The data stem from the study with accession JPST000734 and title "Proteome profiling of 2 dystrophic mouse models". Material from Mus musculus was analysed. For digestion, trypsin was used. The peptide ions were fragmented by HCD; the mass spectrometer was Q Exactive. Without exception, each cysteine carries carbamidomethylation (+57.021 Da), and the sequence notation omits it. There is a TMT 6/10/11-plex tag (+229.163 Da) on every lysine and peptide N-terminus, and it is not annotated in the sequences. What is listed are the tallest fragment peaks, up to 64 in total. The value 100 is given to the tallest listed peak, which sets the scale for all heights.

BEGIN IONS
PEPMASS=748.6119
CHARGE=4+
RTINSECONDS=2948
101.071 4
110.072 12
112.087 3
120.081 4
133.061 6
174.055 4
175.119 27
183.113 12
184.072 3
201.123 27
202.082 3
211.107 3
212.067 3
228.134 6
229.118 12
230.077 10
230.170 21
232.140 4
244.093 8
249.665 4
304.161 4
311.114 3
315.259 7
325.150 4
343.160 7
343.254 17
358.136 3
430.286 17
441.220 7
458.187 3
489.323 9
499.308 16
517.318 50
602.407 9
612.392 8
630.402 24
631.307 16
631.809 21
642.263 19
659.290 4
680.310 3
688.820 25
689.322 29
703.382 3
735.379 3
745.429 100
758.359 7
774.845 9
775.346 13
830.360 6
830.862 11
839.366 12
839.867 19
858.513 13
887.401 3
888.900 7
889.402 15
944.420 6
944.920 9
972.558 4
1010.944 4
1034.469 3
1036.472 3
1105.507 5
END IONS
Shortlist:
* LSSIDLNDQVEGDDRAFEVW[Dioxidation]HER [90%]
Theoretical neutral mass: 2990.4209 Da
Mass error: -0.8 ppm
Share of listed intensity explained: 93%
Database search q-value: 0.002
Protein match: Obscurin (Obscn, A2AAJ9)
Position in protein: 6902-6924
Protein's organism: Mus musculus
Interpreted peaks: y1 175.119; y2 304.161; y3 441.220; y4 659.290; y5 758.359; y6 887.401; y7 1034.469; y8 1105.507; y9^2+ 631.307; y10^2+ 688.820; y12^2+ 774.845; y13^2+ 839.366; y14^2+ 888.900; b1 343.254; b2 430.286; b3 517.318; b4 630.402; b5 745.429; b6 858.513; b7 972.558; y4-NH3 642.263; y10-NH3^2+ 680.310; y13-H2O^2+ 830.360; y15-NH3^2+ 944.420; b3-H2O 499.308; b4-H2O 612.392; a1 315.259; a3 489.323; a4 602.407; SI-H2O internal 183.113; SI internal 201.123; ND-CO internal 202.082; LN internal 228.134; ID internal 229.118; ND internal 230.077; DQ internal 244.093; DLN internal 343.160; NDQ internal 358.136; DLND internal 458.187; Q immonium 101.071; H immonium 110.072; R-NH3 immonium 112.087; F immonium 120.081; tag ion 230.170; y9^2+ isotope 631.809; y10^2+ isotope 689.322; y12^2+ isotope 775.346; y13-H2O^2+ isotope 830.862; y13^2+ isotope 839.867; y14^2+ isotope 889.402; y15-NH3^2+ isotope 944.920